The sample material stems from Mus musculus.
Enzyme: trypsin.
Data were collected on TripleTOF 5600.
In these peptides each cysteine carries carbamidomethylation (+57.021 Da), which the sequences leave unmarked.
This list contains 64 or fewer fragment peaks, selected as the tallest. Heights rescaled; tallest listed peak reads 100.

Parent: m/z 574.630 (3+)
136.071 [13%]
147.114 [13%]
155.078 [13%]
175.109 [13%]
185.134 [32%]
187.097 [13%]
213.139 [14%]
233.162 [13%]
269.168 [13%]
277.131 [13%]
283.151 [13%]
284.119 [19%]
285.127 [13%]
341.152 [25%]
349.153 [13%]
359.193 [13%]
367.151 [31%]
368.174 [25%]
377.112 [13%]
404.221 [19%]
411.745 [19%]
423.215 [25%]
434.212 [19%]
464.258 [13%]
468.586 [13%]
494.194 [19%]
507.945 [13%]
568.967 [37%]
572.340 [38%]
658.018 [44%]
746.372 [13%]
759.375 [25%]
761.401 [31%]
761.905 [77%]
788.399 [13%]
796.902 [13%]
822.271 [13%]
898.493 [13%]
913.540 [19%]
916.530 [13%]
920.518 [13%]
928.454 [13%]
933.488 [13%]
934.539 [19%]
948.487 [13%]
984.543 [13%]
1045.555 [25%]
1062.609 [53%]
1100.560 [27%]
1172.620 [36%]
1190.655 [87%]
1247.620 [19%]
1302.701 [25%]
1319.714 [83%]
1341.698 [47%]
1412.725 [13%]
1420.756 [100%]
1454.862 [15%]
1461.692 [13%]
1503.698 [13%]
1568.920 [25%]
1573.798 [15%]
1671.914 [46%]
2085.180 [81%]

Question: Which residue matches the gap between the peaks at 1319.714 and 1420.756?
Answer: The spacing of 101.042 matches threonine (T), whose residue mass is 101.048.

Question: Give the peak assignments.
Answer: 147.114 (y1), 284.119 (b3-H2O), 568.967 (precursor-NH3³⁺), 761.401 (y12²⁺), 788.399 (b13²⁺), 796.902 (y13²⁺), 916.530 (y7-H2O), 934.539 (y7), 1045.555 (y8-NH3), 1062.609 (y8), 1172.620 (y9-H2O), 1190.655 (y9), 1302.701 (y10-NH3), 1319.714 (y10), 1420.756 (y11)

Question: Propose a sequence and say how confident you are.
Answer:
1. EATTEQQLRELFEK, probability 99%